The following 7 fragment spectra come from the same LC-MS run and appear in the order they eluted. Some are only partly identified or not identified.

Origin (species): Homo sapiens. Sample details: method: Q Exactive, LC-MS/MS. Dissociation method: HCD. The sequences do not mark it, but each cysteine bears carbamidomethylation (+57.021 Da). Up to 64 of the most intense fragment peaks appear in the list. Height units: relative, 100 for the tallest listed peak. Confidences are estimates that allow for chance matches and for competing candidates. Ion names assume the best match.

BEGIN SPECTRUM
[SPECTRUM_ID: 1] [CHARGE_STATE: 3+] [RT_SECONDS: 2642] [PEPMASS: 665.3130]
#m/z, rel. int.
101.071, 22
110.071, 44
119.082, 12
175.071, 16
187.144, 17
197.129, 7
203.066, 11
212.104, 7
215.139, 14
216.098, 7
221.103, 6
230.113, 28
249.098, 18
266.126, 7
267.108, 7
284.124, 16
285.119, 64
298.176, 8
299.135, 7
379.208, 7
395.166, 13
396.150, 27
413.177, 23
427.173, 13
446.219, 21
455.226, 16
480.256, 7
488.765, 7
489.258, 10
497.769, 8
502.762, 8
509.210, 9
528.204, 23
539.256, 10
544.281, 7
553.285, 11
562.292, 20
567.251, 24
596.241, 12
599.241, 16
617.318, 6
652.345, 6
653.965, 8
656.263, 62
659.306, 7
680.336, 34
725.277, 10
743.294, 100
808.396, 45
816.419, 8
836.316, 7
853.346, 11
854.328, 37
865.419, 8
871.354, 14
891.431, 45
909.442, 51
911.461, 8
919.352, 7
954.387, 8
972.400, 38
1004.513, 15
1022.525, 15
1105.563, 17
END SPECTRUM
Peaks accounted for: 285.119 is y2+, 413.177 is y3+, 528.204 is y4+, 599.241 is y5+, 656.263 is y6+, 743.294 is y7+, 871.354 is y8+, 972.400 is y9+, 203.066 is b2+, 567.251 is b5+, 680.336 is b6+, 808.396 is b7+, 909.442 is b8+, 455.226 is b8++, 1022.525 is b9+, 562.292 is b10++, 267.108 is y2-H2O+, 395.166 is y3-H2O+, 396.150 is y3-NH3+, 725.277 is y7-H2O+, 853.346 is y8-H2O+, 854.328 is y8-NH3+, 427.173 is y8-H2O++, 954.387 is y9-H2O+, 284.124 is b3-H2O+, 891.431 is b8-H2O+, 446.219 is b8-H2O++, 1004.513 is b9-H2O+, 502.762 is b9-H2O++, 1105.563 is b10-H2O+, 553.285 is b10-H2O++, 617.318 is b11-H2O++, 175.071 is a2+, 539.256 is a5+, 652.345 is a6+, 659.306 is parent-H2O+++, 187.144 is int. TL-CO, 197.129 is int. TL-H2O, 212.104 is int. QT-H2O, 215.139 is int. TL, 216.098 is int. QS, 230.113 is int. QT, 266.126 is int. QH, 379.208 is int. QHL, 480.256 is int. HLQT, 101.071 is imm(Q), 110.071 is imm(H)
Possible peptides:
1. DSVQHLQTLTQSGADQHE | 0.99
Modifications: none
Matched intensity: 87%
Species: Homo sapiens
Order not shown by the fragments: D1-S2, V3-H5, H17-E18

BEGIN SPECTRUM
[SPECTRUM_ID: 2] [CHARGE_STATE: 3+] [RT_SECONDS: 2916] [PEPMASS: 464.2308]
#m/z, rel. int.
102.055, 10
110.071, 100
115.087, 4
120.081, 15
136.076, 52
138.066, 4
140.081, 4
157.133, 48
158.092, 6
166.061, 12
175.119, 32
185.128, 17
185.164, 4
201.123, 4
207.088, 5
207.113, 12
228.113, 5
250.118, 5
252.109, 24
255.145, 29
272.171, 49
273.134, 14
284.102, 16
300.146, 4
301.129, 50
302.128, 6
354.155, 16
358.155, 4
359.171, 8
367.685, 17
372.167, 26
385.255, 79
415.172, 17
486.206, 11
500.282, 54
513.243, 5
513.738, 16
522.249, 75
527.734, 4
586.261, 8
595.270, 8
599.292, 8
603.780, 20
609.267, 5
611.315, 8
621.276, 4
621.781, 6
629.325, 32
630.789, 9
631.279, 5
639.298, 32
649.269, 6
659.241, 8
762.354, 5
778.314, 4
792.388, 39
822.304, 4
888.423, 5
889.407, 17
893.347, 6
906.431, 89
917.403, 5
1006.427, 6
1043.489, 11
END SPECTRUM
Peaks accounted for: 175.119 is y1+, 272.171 is y2+, 385.255 is y3+, 500.282 is y4+, 629.325 is y5+, 792.388 is y6+, 906.431 is y7+, 1043.489 is y8+, 522.249 is y8++, 603.780 is y9++, 639.298 is y10++, 185.128 is b2+, 599.292 is b5+, 300.146 is b5++, 762.354 is b6+, 1006.427 is b8+, 158.092 is y1-NH3+, 255.145 is y2-NH3+, 611.315 is y5-H2O+, 888.423 is y7-H2O+, 889.407 is y7-NH3+, 513.243 is y8-H2O++, 513.738 is y8-NH3++, 595.270 is y9-NH3++, 630.789 is y10-NH3++, 157.133 is a2+, 252.109 is int. HN, 273.134 is int. YH-CO, 301.129 is int. YH, 372.167 is int. AYH, 415.172 is int. YHN, 486.206 is int. AYHN, 102.055 is imm(E), 110.071 is imm(H), 136.076 is imm(Y)
Possible peptides:
1. LAYHNYEDLPR | 0.99
Modifications: none
Matched intensity: 83%
Species: Homo sapiens
Order not shown by the fragments: none

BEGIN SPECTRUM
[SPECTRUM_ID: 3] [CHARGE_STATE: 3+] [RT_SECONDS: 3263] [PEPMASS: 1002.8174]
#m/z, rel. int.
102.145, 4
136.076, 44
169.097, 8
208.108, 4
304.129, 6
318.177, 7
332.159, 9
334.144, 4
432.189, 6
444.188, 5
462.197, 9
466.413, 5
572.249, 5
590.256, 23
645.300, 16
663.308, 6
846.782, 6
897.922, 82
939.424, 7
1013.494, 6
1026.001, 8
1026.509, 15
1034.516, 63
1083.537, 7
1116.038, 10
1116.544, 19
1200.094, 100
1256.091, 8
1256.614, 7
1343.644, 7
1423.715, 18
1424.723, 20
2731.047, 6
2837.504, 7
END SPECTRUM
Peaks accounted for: 318.177 is y3+, 1083.537 is y10+, 1423.715 is y14+, 1034.516 is y20++, 1116.038 is y21++, 1200.094 is y23++, 939.424 is b9+, 1026.001 is y20-NH3++, 304.129 is b3-H2O+, 462.197 is b5-H2O+, 590.256 is b6-H2O+, 169.097 is int. PA, 332.159 is int. PAY, 645.300 is int. PAYGQQ, 663.308 is int. PAYPAY, 136.076 is imm(Y), 1026.509 is y20-NH3++ iso1, 1116.544 is y21++ iso1, 1424.723 is y14+ iso1
Possible peptides:
1. SAYGTQPAYPAYGQQPAATAPTRPQDGNK | 0.60
2. something unlisted | 0.40

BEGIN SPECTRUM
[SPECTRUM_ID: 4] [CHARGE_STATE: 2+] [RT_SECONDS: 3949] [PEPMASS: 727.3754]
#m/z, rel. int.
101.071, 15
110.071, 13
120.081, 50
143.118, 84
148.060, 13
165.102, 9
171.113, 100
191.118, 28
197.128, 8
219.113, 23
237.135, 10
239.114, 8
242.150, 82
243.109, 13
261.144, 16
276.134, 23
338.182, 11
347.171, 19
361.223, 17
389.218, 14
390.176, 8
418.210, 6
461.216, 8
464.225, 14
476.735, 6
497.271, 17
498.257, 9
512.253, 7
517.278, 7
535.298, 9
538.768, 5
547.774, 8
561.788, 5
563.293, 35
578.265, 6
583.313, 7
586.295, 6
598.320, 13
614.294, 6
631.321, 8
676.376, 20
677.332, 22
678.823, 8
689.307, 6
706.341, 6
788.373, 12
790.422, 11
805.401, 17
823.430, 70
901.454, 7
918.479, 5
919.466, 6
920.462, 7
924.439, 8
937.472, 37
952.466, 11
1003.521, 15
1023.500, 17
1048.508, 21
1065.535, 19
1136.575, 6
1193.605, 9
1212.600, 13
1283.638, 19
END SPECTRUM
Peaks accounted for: 148.060 is y1+, 261.144 is y2+, 497.271 is y4+, 598.320 is y5+, 823.430 is y7+, 937.472 is y8+, 1065.535 is y9+, 1212.600 is y10+, 1283.638 is y11+, 171.113 is b2+, 242.150 is b3+, 389.218 is b4+, 517.278 is b5+, 631.321 is b6+, 547.774 is b10++, 1193.605 is b11+, 919.466 is y8-H2O+, 1048.508 is y9-NH3+, 614.294 is b6-NH3+, 538.768 is b10-H2O++, 143.118 is a2+, 361.223 is a4+, 191.118 is int. AF-CO, 219.113 is int. AF, 237.135 is int. HV, 239.114 is int. TH, 243.109 is int. QN, 276.134 is int. FQ, 338.182 is int. THV, 347.171 is int. AFQ, 390.176 is int. FQN, 461.216 is int. AFQN, 464.225 is int. PQTH, 563.293 is int. PQTHV, 676.376 is int. PQTHVI, 101.071 is imm(Q), 110.071 is imm(H), 120.081 is imm(F)
Possible peptides:
1. AVAFQNPQTHVIE | 0.99
Modifications: none
Matched intensity: 79%
Species: Homo sapiens
Order not shown by the fragments: A1-V2, P7-Q8

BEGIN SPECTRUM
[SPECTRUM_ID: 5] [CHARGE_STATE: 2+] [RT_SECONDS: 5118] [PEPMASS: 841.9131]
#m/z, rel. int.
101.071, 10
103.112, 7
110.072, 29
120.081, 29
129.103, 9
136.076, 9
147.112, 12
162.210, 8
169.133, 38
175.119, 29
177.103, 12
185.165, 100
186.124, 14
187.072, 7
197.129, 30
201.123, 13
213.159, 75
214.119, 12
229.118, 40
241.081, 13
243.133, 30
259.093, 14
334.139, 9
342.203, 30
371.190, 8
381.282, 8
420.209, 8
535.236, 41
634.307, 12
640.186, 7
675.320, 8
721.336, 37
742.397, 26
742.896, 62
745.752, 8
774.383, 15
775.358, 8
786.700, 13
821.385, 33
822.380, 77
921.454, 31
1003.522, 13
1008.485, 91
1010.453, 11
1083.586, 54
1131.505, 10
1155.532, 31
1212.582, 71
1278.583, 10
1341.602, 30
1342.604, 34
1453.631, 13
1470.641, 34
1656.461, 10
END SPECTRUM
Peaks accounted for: 147.112 is y1+, 420.209 is y4+, 535.236 is y5+, 634.307 is y6+, 721.336 is y7+, 822.380 is y8+, 921.454 is y9+, 1008.485 is y10+, 1212.582 is y12+, 1341.602 is y13+, 1470.641 is y14+, 213.159 is b2+, 342.203 is b3+, 129.103 is y1-H2O+, 1453.631 is y14-NH3+, 185.165 is a2+, 187.072 is int. EG, 201.123 is int. VT, 229.118 is int. VE, 241.081 is int. EE-H2O, 259.093 is int. EE, 334.139 is int. EGF, 120.081 is imm(F), 1342.604 is y13+ iso1
Possible peptides:
1. LVEEGFSVTSVDASDK | 0.99
Modifications: none
Matched intensity: 60%
Species: Homo sapiens
Order not shown by the fragments: L1-V2, G5-F6, A13-D15

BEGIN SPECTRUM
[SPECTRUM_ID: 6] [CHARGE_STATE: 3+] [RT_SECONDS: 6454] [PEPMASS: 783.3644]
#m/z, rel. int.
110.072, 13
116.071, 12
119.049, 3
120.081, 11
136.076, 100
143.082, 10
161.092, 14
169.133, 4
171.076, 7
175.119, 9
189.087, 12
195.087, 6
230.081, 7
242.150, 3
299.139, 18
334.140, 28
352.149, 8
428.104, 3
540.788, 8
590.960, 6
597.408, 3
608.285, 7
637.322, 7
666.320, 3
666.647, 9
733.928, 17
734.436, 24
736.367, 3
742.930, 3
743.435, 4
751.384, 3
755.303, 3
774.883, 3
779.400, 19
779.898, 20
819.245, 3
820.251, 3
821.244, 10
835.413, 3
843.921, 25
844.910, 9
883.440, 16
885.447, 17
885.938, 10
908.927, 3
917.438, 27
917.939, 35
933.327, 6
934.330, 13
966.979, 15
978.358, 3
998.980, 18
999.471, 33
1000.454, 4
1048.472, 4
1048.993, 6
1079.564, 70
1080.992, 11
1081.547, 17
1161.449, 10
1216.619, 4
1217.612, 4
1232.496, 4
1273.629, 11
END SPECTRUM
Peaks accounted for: 175.119 is y1+, 736.367 is y6+, 883.440 is y7+, 1079.564 is y9+, 1216.619 is y10+, 1273.629 is y11+, 637.322 is y11++, 779.400 is y14++, 843.921 is y15++, 917.438 is y16++, 998.980 is y17++, 189.087 is b2+, 352.149 is b3+, 835.413 is y15-NH3++, 908.927 is y16-NH3++, 171.076 is b2-H2O+, 334.140 is b3-H2O+, 161.092 is a2+, 195.087 is int. GH, 110.072 is imm(H), 120.081 is imm(F), 136.076 is imm(Y), 779.898 is y14++ iso1, 917.939 is y16++ iso1, 1217.612 is y10+ iso1
Possible peptides:
1. STYYM[Oxidation]EGNLGHPVFQTQFGR | 0.99
Modifications: oxidation on M5
Matched intensity: 59%
Species: Homo sapiens
Order not shown by the fragments: S1-T2, G7-L9, P12-V13, Q15-G19

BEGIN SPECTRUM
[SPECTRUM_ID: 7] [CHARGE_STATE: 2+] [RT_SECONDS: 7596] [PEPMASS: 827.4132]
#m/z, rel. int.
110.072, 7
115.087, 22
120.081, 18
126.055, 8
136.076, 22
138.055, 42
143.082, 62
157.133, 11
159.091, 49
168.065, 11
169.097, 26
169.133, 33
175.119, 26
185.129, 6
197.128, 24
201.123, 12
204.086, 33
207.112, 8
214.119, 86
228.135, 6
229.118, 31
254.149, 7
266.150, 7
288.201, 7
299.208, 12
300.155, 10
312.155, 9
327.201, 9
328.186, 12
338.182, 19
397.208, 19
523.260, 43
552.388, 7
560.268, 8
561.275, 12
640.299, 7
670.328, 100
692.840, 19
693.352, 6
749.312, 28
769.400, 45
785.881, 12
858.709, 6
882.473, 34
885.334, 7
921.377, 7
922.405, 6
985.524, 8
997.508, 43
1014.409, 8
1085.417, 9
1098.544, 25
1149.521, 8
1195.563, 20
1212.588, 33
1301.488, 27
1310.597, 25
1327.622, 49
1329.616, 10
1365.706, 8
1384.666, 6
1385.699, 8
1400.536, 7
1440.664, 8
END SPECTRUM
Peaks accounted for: 175.119 is y1+, 338.182 is y2+, 523.260 is y4+, 670.328 is y5+, 769.400 is y6+, 882.473 is y7+, 997.508 is y8+, 1098.544 is y9+, 1212.588 is y10+, 1327.622 is y11+, 143.082 is b2+, 214.119 is b3+, 327.201 is b4+, 1195.563 is y10-NH3+, 1310.597 is y11-NH3+, 640.299 is b7-NH3+, 115.087 is a2+, 299.208 is a4+, 157.133 is int. AL-CO, 185.129 is int. AL, 201.123 is int. LD-CO, 229.118 is int. LD, 300.155 is int. ALD, 328.186 is int. DLV, 120.081 is imm(F), 136.076 is imm(Y)
Possible peptides:
1. AAALDNTDLVFGQYR | 0.99
Modifications: none
Matched intensity: 60%
Species: Homo sapiens
Order not shown by the fragments: G12-Q13